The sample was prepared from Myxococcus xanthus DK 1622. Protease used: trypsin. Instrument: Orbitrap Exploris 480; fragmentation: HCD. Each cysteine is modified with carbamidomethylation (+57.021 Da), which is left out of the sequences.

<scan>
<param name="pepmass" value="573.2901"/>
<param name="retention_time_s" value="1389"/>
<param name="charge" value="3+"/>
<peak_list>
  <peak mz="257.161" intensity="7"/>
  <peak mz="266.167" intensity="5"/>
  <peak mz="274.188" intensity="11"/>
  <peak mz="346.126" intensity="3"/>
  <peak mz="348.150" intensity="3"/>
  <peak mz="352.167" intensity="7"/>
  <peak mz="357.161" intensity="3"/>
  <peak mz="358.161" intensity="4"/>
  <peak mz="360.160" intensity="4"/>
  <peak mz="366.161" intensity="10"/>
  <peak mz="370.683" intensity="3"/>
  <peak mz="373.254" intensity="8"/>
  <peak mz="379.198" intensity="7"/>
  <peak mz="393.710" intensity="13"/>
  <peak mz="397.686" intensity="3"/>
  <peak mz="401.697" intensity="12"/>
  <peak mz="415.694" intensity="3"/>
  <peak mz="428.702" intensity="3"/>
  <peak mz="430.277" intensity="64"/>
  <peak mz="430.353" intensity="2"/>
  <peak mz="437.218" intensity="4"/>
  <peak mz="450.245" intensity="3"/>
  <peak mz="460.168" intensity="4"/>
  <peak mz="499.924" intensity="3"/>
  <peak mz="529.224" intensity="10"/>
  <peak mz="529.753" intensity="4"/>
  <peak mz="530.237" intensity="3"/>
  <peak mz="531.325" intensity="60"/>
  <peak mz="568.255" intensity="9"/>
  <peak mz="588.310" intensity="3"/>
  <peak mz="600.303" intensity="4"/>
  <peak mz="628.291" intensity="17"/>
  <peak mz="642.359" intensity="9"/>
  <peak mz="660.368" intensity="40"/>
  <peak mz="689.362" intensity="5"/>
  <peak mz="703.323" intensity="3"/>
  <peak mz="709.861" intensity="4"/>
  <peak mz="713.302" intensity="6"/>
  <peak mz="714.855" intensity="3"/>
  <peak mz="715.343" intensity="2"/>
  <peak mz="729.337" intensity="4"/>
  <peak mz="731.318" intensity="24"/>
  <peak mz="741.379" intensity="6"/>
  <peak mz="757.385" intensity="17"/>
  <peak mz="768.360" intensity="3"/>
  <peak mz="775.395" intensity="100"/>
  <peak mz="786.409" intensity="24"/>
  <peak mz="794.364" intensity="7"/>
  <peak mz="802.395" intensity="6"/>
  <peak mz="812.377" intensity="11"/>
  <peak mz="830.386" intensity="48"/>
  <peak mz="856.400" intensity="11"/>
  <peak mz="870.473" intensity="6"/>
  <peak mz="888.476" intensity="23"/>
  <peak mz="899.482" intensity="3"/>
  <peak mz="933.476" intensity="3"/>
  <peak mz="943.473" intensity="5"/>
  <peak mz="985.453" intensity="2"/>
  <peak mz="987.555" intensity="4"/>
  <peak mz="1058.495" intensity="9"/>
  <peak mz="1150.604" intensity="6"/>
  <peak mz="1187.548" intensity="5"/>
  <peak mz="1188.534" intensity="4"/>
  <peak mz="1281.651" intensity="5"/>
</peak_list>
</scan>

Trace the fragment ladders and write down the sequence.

The precursor at m/z 573.2901, charge 3+, has a neutral mass of 1716.848 Da.

y-ion ladder, read starting at the C-terminus, from H2O plus a proton (19.018):
y2 274.188: +255.170 = a gap that fits R + V (order open)
y3 373.254: +99.066 = V
y4 430.277: +57.023 = G
y5 531.325: +101.048 = T
y6 660.368: +129.043 = E
y7 775.395: +115.027 = D
y8 888.476: +113.081 = L/I
y9 987.555: +99.079 = V
y10 1150.604: +163.049 = Y
y11 1281.651: +131.047 = M
Remaining mass between the last y ion and MH+: 436.20 = a gap, not read here

b fragments, read from the N-terminus, starting with one proton (1.007):
b ion 437.218: +436.211 = a gap, not read here
b ion 568.255: +131.037 = M
b ion 731.318: +163.063 = Y
b ion 830.386: +99.068 = V
b ion 943.473: +113.087 = L/I
b ion 1058.495: +115.022 = D
b ion 1187.548: +129.053 = E

What the steps support is {436.211}MYVLDETGV{255.170}; they leave the rest open. L is written for L/I.

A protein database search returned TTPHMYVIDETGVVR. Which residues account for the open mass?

- TTPH: calculated 436.207, observed 436.211
- VR: calculated 255.170, observed 255.170
Calculated mass 1716.851 Da; observed 1716.848 Da.

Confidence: 0.99
Fragment ions: 274.188 y2, 373.254 y3, 430.277 y4, 531.325 y5, 266.167 y5 2+, 660.368 y6, 775.395 y7, 888.476 y8, 987.555 y9, 1150.604 y10, 1281.651 y11, 709.861 y12 2+, 437.218 b4, 568.255 b5, 731.318 b6, 366.161 b6 2+, 830.386 b7, 415.694 b7 2+, 943.473 b8, 1058.495 b9, 529.753 b9 2+, 1187.548 b10, 257.161 y2-NH3, 642.359 y6-H2O, 757.385 y7-H2O, 379.198 y7-H2O 2+, 870.473 y8-H2O, 713.302 b6-H2O, 357.161 b6-H2O 2+, 812.377 b7-H2O, 703.323 a6, 802.395 a7, 346.126 internal-DET, 358.161 internal-IDE, 529.224 internal-PHMY, 628.291 internal-PHMYV, 741.379 internal-PHMYVI
Probably mixed in: MDLPTANLDR, charge 2, m/z 573.28; its peaks: 360.160 b3, 588.310 y5, 689.362 y6, 786.409 y7